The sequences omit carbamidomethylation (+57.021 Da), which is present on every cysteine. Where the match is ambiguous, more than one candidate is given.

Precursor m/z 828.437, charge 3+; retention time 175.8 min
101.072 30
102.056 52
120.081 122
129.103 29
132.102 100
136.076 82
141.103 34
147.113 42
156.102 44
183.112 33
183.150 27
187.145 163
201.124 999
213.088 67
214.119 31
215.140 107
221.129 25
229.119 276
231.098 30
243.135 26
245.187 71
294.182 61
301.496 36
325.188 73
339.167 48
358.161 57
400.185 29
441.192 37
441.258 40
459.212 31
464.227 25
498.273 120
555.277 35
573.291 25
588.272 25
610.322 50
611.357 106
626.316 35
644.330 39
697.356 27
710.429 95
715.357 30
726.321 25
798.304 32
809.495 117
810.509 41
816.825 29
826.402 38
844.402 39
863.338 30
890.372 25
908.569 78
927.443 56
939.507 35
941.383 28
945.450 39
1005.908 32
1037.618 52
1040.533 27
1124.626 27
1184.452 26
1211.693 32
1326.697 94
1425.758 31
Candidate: TLTDAAAAETLVDSSEVVVIGFFK
Confidence: near certain
Modified residues: none
Explained intensity: 41%
Protein's organism: Gallus gallus
Peaks accounted for:
E immonium: 102.056
F immonium: 120.081
y(1)-H2O: 129.103
y(1): 147.113
a(2): 187.145
internal-AAA: 214.119
b(2): 215.140
y(3)^2: 221.129
y(2): 294.182
y(3): 441.258
y(4): 498.273
b(6)-H2O: 555.277
b(6): 573.291
y(5): 611.357
b(7)-H2O: 626.316
b(7): 644.330
b(8)-H2O: 697.356
y(6): 710.429
b(8): 715.357
y(7): 809.495
b(9)-H2O: 826.402
b(9): 844.402
y(8): 908.569
b(10)-H2O: 927.443
b(10): 945.450
y(9): 1037.618
b(11)-H2O: 1040.533
y(10): 1124.626
y(12): 1326.697
y(13): 1425.758

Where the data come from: Sample conditions: organism: Gallus gallus; fraction: high-pH fraction 7. Proteolysis was carried out with trypsin. Fragmentation by HCD; spectra measured on Q Exactive.